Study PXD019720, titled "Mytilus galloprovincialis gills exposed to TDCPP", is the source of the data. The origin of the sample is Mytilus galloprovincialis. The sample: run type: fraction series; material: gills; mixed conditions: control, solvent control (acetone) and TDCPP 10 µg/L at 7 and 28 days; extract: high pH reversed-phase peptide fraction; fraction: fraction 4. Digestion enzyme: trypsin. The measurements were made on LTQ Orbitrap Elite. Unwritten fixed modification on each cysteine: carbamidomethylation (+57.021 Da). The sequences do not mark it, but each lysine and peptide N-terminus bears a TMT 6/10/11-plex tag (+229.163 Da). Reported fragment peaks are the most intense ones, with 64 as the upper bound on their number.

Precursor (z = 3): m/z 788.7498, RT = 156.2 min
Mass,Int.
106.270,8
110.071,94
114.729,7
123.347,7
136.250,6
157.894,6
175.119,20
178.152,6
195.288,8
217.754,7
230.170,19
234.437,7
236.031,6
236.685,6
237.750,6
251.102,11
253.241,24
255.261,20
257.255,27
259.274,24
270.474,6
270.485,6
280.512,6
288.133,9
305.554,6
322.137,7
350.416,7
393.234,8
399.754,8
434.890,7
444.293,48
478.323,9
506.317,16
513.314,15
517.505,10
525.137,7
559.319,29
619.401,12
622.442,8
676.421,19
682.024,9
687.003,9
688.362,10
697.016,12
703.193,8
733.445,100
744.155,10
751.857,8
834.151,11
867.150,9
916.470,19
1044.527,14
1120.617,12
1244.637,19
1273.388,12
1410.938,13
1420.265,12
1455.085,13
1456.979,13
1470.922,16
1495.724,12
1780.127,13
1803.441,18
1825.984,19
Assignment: YIIGGHSYSLQDIEN(deam)GVLR [almost certain, 99%]
Calculated mass: 2363.2324 Da; Precursor error: -2.0 ppm; Explained intensity: 47%; Bonds covered: 12 of 18; Species: Mytilus galloprovincialis; Order not shown by the fragments: H6-Y8, S9-L10, D12-I13, G16-L18
Ion assignments:
imm(H)	110.071
y1+	175.119
intact tag	230.170
int(SY)	251.102
b1+	393.234
y4+	444.293
a2+	478.323
b2+	506.317
y5+	559.319
b3+	619.401
b4+	676.421
y6+	688.362
b5+	733.445
y8+	916.470
y9+	1044.527
y11+	1244.637